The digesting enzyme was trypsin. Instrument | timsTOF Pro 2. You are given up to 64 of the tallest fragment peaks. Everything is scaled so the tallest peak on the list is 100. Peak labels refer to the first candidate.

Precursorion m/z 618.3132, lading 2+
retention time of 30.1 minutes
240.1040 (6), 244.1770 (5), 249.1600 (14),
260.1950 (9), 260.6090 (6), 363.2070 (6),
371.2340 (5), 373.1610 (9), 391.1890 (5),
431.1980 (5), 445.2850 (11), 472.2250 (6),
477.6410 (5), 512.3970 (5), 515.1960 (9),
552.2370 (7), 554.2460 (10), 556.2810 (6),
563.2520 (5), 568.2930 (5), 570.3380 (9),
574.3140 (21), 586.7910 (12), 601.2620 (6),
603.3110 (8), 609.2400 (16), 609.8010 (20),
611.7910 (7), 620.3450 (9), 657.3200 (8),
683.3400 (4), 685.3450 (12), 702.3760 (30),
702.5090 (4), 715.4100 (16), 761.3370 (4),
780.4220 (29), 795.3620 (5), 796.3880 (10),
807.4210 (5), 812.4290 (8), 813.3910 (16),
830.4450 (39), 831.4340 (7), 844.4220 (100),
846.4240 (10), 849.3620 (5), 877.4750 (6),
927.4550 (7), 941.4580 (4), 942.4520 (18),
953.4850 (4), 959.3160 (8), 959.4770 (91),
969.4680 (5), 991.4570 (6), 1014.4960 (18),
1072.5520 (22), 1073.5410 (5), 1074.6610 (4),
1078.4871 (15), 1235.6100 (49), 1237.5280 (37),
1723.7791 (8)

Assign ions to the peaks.
249.1600 a2, 260.1950 y2, 371.2340 y3-NH3, 445.2850 y4, 574.3140 y5, 609.8010 prec-NH3^2, 685.3450 y6-NH3, 702.3760 y6, 812.4290 y7-H2O, 830.4450 y7, 941.4580 y8-H2O, 942.4520 y8-NH3, 959.4770 y8, 1072.5520 y9

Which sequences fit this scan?
YLEQQEGQLK [99%]

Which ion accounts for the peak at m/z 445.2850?
m/z 445.2850 is labelled y4, which refers to the last 4 residues (GQLK), charge 1+.

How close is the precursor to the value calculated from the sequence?
A theoretical m/z of 618.3170 puts the error at -6.1 ppm.

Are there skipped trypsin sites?
No site was missed.